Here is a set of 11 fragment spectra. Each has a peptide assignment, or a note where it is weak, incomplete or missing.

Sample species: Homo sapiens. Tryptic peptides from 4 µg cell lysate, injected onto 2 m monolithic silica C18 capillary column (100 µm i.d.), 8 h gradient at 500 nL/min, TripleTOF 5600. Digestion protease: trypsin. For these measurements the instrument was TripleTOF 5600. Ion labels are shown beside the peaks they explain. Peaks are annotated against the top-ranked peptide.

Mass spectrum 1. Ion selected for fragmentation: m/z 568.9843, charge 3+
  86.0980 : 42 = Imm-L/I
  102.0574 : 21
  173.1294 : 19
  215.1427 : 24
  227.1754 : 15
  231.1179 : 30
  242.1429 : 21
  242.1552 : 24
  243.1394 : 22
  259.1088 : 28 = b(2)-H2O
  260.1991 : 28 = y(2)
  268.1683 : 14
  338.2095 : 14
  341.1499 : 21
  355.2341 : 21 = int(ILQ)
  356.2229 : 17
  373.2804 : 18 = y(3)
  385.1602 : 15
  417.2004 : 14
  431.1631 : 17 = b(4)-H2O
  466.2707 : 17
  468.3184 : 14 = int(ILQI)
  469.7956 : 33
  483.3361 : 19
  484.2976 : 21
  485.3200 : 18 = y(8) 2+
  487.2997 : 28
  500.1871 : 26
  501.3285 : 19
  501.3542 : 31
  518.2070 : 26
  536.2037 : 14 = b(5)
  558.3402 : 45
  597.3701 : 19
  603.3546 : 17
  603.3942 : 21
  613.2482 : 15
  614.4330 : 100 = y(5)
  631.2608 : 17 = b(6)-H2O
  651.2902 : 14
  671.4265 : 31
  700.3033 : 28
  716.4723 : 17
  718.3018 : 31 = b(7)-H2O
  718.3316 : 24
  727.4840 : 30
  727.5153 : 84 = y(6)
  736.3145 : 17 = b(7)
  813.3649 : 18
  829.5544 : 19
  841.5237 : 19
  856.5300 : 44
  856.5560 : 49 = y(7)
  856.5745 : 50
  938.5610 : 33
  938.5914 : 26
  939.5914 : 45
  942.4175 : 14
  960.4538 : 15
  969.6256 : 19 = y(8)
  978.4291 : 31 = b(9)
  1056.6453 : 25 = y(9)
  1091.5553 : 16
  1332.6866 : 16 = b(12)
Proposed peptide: EFGDSLSLEILQIIK
Estimated confidence: 99%
Modified residues: none; Calculated monoisotopic mass: 1703.9346 Da; Protein match: Signal recognition particle subunit SRP68 (SRP68, Q9UHB9); Residues: 53-67

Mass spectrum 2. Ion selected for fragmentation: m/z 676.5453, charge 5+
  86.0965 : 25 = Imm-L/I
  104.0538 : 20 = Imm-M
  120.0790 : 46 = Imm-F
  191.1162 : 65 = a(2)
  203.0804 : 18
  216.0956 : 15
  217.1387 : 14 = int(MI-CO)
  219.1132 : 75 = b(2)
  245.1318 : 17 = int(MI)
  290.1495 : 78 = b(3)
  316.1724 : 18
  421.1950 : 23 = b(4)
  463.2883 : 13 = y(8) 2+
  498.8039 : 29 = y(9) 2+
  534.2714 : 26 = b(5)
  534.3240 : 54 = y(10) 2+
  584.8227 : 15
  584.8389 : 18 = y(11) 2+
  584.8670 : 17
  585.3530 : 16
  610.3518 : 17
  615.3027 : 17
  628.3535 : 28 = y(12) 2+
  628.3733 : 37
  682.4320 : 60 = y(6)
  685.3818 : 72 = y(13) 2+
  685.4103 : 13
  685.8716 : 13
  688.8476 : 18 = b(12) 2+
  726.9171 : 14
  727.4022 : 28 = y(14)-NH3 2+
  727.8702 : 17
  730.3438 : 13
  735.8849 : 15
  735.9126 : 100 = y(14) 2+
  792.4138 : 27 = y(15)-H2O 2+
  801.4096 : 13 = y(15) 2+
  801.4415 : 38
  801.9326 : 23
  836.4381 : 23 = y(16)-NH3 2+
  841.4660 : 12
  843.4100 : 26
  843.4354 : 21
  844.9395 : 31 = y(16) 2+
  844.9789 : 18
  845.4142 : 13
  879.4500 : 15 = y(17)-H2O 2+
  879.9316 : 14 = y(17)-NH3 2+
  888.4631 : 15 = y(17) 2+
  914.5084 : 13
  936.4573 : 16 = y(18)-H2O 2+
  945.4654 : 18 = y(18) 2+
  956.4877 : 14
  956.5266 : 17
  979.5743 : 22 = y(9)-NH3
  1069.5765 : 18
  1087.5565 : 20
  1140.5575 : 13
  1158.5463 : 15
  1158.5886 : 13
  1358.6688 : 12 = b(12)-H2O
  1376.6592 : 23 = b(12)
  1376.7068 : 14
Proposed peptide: AFAMIIDKLEEDINSSMTNSTAASRPPVTLR
Estimated confidence: 99%
Modified residues: none; Calculated monoisotopic mass: 3377.6959 Da; Protein match: Poly(rC)-binding protein 1 (PCBP1, Q15365); Residues: 71-101

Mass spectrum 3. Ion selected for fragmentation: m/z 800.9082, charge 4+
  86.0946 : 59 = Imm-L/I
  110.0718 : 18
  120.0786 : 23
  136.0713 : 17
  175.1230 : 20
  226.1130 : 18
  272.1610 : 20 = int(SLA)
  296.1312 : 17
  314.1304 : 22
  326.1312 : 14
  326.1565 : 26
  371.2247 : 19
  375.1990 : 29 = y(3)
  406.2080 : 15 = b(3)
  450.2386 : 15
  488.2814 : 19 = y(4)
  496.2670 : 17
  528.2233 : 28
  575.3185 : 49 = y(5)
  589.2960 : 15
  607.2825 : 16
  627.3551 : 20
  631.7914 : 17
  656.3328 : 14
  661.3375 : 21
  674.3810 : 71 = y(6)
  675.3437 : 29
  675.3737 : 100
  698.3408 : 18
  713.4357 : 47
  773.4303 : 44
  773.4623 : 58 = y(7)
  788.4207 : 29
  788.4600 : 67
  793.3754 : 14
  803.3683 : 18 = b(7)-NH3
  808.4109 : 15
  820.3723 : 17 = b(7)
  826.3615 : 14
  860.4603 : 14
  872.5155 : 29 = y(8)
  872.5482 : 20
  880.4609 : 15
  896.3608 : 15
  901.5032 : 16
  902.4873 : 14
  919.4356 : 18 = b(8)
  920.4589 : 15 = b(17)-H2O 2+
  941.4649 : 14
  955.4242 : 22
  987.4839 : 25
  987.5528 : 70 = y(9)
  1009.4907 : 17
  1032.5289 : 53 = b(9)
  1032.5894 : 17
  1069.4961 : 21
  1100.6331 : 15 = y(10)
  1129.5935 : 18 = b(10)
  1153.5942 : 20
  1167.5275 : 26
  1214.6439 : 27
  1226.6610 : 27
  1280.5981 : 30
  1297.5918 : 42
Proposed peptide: YNKPSETVIPESVDGLQENLDVVVSLAER
Estimated confidence: 90%
Modified residues: none; Calculated monoisotopic mass: 3199.6249 Da; Protein match: Cell division cycle protein 16 homolog (CDC16, Q13042); Residues: 212-240

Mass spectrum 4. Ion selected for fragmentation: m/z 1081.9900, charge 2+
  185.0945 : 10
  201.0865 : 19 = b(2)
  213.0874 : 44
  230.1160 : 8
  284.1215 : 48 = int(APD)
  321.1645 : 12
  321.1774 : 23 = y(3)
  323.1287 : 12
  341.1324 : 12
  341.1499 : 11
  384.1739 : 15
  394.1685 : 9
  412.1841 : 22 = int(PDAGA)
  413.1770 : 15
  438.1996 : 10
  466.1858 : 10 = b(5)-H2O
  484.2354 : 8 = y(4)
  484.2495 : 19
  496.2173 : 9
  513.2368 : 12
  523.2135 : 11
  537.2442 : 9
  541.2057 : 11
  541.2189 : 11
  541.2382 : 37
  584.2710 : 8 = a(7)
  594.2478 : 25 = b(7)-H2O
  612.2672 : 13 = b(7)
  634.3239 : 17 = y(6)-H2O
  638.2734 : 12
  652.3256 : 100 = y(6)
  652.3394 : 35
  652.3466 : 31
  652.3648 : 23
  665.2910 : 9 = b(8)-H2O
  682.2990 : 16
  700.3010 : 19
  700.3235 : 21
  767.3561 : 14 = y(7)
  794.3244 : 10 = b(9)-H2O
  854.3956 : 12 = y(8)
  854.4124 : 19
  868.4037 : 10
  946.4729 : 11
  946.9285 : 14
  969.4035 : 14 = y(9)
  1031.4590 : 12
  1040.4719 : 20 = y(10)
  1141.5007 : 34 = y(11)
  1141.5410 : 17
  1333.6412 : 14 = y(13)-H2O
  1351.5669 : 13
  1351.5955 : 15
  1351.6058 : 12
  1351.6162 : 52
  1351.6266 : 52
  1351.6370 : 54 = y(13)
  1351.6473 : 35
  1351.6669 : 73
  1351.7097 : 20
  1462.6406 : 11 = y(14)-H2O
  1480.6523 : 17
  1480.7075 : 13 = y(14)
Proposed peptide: EAAPDAGAEPITADSDPAYSSK
Estimated confidence: 98%
Modified residues: none; Calculated monoisotopic mass: 2161.9651 Da; Protein match: Cell cycle and apoptosis regulator protein 2 (CCAR2, Q8N163); Residues: 288-309

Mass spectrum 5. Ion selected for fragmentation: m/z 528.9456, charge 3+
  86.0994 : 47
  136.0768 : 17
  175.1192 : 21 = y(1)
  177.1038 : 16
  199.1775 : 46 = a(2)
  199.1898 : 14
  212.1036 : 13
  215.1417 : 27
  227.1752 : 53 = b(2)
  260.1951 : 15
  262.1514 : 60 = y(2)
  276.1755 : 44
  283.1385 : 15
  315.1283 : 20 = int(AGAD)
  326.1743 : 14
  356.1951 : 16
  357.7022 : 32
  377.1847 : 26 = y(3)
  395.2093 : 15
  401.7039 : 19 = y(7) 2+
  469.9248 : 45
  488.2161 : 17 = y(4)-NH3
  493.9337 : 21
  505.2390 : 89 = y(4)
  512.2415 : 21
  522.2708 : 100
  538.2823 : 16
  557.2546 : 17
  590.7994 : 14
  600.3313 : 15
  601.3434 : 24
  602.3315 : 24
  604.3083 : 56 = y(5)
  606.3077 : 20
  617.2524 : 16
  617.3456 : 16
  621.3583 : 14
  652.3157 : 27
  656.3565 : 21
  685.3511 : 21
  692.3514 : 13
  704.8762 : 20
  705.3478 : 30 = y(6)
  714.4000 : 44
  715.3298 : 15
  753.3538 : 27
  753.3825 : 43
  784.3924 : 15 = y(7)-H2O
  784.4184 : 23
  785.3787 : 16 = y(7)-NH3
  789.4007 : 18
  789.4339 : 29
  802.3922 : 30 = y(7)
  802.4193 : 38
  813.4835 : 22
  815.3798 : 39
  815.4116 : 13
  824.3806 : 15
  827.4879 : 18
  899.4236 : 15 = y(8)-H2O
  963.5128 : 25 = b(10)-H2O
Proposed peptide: LLLEAGADPTVQDSR
Estimated confidence: 99%
Modified residues: none; Calculated monoisotopic mass: 1583.8155 Da; Protein match: tRNA endonuclease ANKZF1 (ANKZF1, Q9H8Y5); Residues: 553-567

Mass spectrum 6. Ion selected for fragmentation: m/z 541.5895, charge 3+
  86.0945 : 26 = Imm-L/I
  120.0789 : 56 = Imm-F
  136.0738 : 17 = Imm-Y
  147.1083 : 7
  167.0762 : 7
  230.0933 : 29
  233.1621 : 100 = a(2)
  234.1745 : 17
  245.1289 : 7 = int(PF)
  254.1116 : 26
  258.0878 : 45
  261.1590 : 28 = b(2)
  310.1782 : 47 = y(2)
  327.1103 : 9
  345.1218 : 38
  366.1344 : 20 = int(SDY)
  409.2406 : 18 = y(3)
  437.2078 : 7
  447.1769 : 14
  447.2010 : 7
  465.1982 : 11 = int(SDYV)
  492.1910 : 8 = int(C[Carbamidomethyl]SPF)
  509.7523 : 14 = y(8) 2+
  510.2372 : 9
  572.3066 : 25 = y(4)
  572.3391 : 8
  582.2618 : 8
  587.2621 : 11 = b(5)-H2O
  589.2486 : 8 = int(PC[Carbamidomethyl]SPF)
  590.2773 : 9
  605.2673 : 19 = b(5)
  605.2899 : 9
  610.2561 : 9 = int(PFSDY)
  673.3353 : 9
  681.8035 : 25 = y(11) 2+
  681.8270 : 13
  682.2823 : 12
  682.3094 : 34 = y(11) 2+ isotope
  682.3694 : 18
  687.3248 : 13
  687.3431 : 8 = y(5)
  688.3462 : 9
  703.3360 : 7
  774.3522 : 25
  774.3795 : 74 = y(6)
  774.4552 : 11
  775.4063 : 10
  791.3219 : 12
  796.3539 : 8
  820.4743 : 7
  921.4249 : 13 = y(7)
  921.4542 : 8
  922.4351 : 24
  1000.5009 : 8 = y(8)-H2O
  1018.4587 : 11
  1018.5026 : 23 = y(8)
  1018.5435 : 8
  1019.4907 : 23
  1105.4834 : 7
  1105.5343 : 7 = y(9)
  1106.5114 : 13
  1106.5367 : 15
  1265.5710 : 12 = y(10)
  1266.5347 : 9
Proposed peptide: FIPC[Carbamidomethyl]SPFSDYVYK
Estimated confidence: 99%
Modified residues: carbamidomethylation on C4; Calculated monoisotopic mass: 1621.7487 Da; Protein match: Dihydropyrimidinase-related protein 3 (DPYSL3, Q14195); Residues: 468-480

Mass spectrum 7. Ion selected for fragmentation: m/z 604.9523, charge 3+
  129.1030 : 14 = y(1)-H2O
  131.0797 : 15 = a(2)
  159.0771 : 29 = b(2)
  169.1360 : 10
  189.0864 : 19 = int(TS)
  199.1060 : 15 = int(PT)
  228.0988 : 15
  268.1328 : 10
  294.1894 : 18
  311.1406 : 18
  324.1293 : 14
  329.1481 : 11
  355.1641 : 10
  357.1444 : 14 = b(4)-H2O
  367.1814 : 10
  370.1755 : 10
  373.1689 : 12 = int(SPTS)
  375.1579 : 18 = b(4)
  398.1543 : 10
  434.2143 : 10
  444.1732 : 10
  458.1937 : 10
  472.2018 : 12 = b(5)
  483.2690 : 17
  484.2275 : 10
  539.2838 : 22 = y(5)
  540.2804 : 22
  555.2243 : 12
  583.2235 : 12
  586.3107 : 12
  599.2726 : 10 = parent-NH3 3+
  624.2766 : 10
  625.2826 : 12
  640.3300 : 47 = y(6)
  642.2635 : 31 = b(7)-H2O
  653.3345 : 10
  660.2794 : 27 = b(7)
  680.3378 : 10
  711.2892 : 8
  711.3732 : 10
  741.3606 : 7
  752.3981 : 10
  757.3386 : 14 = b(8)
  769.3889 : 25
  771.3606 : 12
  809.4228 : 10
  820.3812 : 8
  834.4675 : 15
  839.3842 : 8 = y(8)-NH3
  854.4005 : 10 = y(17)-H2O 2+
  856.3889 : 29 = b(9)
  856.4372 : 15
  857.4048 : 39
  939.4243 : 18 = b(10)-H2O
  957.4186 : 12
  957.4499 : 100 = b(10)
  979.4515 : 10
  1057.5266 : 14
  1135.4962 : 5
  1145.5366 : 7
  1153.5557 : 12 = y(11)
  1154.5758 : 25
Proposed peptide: SAESPTSPVTSETGSTFK
Estimated confidence: 99%
Modified residues: none; Calculated monoisotopic mass: 1811.8425 Da; Protein match: A-kinase anchor protein 12 (AKAP12, Q02952); Residues: 280-297

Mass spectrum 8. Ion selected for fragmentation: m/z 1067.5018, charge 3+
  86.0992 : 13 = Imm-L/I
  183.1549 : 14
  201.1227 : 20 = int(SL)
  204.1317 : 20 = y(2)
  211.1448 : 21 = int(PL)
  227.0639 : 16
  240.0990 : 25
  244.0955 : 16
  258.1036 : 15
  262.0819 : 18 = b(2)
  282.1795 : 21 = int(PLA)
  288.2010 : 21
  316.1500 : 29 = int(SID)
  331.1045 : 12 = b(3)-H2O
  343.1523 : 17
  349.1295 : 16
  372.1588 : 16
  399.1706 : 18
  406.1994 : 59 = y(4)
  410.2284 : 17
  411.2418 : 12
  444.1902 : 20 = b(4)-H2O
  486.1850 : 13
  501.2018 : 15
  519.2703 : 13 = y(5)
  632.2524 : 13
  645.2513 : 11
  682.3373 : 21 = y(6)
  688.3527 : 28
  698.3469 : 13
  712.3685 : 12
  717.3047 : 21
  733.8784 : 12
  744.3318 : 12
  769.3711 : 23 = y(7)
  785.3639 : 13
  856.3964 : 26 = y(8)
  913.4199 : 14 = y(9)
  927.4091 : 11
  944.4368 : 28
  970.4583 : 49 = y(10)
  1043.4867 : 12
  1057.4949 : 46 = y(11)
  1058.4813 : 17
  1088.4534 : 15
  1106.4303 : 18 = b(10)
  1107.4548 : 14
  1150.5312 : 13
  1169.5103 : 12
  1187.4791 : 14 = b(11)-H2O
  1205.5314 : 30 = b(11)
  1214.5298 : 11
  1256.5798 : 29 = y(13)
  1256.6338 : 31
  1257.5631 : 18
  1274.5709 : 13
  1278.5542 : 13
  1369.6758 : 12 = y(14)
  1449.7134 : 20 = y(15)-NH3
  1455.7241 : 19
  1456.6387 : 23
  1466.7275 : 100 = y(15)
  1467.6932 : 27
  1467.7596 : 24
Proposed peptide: TC[Carbamidomethyl]SLSGEQQDVSIDLTPLAQSGGSSYISDGK
Estimated confidence: 99%
Modified residues: carbamidomethylation on C2; Calculated monoisotopic mass: 3199.4827 Da; Protein match: Cation-independent mannose-6-phosphate receptor (IGF2R, P11717); Residues: 327-357

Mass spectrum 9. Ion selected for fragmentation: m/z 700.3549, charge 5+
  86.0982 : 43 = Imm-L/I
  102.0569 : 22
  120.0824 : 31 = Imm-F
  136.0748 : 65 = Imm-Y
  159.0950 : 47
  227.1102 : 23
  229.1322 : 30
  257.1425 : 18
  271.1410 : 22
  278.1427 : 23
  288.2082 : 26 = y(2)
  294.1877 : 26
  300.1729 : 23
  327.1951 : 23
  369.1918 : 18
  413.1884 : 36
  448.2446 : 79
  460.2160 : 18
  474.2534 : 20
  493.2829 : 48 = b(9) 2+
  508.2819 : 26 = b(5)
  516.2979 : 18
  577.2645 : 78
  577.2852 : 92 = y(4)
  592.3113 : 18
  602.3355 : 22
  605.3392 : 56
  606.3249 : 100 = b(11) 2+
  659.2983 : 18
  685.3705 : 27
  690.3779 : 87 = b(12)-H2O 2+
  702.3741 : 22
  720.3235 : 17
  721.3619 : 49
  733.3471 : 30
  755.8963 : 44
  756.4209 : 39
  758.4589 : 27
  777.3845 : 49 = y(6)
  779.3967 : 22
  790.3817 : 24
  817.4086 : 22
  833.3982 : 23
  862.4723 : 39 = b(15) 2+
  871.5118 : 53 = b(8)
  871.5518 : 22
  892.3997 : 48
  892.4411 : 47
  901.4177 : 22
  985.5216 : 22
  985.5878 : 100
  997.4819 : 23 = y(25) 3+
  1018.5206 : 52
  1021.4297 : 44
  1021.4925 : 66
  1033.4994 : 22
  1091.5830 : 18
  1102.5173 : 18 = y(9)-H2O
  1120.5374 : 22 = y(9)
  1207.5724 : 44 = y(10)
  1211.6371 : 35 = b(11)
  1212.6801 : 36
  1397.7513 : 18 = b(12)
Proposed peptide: AVVHTHLLNPEWLVNYFGSLSVEDSLEC[Carbamidomethyl]LR
Estimated confidence: 90%
Modified residues: carbamidomethylation on C28; Calculated monoisotopic mass: 3496.7449 Da; Protein match: Clathrin heavy chain 1 (CLTC, Q00610); Residues: 639-668

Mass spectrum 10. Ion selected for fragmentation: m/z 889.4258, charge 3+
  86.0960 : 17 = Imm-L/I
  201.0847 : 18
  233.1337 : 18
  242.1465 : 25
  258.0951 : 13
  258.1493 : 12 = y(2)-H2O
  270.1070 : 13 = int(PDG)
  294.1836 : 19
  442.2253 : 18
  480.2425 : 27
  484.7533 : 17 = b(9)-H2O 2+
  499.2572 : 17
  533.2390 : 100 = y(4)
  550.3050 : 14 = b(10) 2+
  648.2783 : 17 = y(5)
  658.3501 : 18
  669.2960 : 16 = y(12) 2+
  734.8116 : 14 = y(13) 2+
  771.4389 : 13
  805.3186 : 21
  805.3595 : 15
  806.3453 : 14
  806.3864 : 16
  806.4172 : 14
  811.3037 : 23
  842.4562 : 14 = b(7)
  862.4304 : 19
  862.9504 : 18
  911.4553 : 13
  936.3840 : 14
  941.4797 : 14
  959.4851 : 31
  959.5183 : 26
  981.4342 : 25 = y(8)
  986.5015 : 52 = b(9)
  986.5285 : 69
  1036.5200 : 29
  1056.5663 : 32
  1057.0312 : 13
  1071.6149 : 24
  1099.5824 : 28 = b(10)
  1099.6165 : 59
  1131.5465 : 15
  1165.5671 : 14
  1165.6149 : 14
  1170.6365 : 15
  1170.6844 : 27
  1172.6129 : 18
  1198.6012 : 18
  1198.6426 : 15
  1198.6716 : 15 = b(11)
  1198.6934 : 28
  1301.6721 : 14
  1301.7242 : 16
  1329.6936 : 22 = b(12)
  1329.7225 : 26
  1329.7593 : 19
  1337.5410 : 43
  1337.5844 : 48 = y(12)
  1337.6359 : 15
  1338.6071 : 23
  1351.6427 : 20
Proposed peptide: RVLEC[Carbamidomethyl]LASGIVMPDGSGIYDPC[Carbamidomethyl]EK
Estimated confidence: 90%
Modified residues: carbamidomethylation on C5 and carbamidomethylation on C22; Calculated monoisotopic mass: 2665.2550 Da; Protein match: Interleukin enhancer-binding factor 3 (ILF3, Q12906); Residues: 274-297

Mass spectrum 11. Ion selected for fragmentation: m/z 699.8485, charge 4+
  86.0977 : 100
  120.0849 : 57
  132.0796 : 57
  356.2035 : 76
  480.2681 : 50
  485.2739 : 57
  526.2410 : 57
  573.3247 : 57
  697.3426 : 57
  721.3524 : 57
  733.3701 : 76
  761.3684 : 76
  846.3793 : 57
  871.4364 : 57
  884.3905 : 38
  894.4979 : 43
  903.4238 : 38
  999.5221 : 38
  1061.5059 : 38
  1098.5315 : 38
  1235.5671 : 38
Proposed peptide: not identified